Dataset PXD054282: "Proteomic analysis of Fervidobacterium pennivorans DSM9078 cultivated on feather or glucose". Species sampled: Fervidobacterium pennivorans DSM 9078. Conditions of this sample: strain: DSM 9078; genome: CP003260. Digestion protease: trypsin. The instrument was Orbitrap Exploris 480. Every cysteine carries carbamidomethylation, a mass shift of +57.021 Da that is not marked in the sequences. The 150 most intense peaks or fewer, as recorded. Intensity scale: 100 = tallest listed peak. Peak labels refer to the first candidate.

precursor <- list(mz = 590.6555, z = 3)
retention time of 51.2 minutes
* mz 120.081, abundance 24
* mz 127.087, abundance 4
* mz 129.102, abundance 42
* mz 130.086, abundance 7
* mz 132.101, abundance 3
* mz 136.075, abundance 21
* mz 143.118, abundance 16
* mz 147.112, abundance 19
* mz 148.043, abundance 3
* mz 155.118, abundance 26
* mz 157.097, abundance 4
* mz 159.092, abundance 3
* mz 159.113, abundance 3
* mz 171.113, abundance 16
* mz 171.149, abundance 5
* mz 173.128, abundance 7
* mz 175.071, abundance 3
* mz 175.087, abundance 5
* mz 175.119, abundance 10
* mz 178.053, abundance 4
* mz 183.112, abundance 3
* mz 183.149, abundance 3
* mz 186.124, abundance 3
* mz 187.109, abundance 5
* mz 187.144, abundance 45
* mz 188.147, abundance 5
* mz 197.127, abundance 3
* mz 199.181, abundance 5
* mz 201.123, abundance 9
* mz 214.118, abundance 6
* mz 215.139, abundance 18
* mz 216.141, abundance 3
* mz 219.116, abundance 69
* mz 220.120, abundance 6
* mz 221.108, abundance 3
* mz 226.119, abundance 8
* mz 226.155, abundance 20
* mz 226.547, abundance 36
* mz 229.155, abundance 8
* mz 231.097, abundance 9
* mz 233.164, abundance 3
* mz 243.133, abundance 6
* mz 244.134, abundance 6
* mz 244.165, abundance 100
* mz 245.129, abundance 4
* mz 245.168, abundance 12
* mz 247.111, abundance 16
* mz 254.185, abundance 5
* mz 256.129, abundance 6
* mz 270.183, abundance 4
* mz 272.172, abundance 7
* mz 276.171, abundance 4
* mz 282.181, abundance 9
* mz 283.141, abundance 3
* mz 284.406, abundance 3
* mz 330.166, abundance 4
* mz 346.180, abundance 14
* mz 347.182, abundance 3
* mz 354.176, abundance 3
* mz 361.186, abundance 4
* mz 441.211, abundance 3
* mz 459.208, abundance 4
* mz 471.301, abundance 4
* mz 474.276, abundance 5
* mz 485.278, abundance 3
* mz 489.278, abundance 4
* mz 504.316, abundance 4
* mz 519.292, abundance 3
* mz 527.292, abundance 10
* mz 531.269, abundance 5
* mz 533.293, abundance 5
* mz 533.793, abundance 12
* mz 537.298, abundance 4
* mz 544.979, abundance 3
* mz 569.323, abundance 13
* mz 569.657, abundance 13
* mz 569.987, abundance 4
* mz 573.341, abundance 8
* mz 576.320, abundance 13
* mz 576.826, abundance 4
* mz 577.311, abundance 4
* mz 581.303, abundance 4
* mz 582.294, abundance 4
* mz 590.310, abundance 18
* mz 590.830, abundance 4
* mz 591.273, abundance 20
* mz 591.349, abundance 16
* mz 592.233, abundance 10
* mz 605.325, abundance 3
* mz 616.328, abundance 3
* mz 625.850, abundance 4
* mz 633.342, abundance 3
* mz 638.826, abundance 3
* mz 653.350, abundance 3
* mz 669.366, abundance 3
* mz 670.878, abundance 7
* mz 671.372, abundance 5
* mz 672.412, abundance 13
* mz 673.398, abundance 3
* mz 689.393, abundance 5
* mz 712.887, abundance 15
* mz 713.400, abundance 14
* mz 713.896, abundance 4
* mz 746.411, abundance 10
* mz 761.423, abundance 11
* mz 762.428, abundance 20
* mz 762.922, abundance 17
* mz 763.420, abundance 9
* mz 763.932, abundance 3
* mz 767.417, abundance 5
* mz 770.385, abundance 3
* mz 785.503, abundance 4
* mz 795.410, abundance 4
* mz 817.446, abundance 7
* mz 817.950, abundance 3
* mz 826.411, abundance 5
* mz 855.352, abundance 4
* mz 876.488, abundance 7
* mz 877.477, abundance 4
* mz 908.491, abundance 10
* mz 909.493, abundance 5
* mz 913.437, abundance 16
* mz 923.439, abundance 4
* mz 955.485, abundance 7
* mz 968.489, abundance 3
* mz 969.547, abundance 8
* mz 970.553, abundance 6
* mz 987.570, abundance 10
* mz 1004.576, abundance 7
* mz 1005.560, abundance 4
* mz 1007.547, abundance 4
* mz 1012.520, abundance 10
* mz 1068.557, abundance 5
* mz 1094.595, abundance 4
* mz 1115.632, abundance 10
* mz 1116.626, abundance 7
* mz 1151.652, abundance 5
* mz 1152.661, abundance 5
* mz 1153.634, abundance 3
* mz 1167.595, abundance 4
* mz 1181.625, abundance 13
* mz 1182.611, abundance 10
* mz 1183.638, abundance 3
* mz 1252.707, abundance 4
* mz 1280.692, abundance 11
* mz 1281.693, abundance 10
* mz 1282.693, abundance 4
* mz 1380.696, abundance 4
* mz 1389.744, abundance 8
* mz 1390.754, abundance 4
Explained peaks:
imm F 120.08
y1-H2O 129.10
y1-NH3 130.09
y1 147.11
b2-CH4SO 183.11
a2 219.12
a2 iso1 220.12
y2-H2O 226.16
y2 244.17
y2 iso1 245.17
b2 247.11
b3-CH4SO 282.18
b3 346.18
b3 iso1 347.18
y4 504.32
FKDK internal 519.29
precursor-CH4SO³⁺ 569.32
precursor-CH4SO³⁺ iso1 569.66
precursor-CH4SO³⁺ iso2 569.99
y9²⁺ 576.32
y9²⁺ iso1 576.83
y5-NH3 616.33
y10²⁺ 625.85
y11²⁺ 669.37
y12²⁺ 712.89
y13²⁺ 762.43
y7 876.49
y8 1004.58
y9 1151.65
y9 iso1 1152.66
ID: M(+15.99)VVSSVFKDKEFIPK
Probability correct: 99%
Modified residues: oxidation on M1; Formula: C82H132N18O23S; Calculated monoisotopic mass: 1768.9433 Da; Mass error: +0.7 ppm; Backbone bonds with an ion: 10 of 14; Protein: Phospholipid-binding protein, PBP family (Ferpe_0486, H9UAT1); Neutral mass: 1768.945 Da; Residues whose order the peaks leave open: M1-V2, D9-E11, F12-I13